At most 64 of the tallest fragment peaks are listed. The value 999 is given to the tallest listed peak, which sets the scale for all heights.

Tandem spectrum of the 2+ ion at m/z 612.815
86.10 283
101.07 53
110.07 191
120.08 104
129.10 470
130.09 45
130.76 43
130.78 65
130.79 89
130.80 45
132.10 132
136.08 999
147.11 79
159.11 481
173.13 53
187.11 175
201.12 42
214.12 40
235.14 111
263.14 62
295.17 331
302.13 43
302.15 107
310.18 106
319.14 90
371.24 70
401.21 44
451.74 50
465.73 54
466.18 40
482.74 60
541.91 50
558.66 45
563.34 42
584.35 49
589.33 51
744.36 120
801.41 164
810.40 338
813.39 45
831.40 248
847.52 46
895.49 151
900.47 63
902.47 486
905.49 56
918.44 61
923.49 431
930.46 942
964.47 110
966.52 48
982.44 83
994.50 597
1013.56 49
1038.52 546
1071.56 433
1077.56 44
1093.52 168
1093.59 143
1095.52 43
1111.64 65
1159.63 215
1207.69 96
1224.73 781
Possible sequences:
1. SVDGTRTNVYL (confidence 99%)
Mods: none
Elemental formula: C52H85N15O19
Share of listed intensity explained: 50%
Backbone bonds with an ion: 5 of 10
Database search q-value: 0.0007
Protein match: GDNF-inducible zinc finger protein 1 (GZF1, Q9H116)
Location: 69-79
Observed mass: 1223.615 Da
Labelled peaks:
132.10: y1
295.17: y2
923.49: y8
1038.52: y9
187.11: b2
302.13: b3
831.40: b8
930.46: b9
465.73: b9^2+
1093.52: b10
905.49: y8-H2O
813.39: b8-H2O
159.11: a2
902.47: a9
214.12: internal-NV
235.14: internal-VY-CO
263.14: internal-VY
86.10: L/I immonium
136.08: Y immonium

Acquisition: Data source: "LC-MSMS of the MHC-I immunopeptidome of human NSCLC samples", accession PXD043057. Taxon: Homo sapiens. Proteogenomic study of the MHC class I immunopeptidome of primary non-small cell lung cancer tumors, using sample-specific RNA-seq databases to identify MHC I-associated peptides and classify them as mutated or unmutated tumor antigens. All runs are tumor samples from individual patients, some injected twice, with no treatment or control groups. Conditions of this sample: material: lung tumor tissue; clinical group: non-small cell lung carcinoma; extract: MHC class I immunoprecipitation (W6/32), eluted peptides. No protease was added before measurement. Run on orbitrap.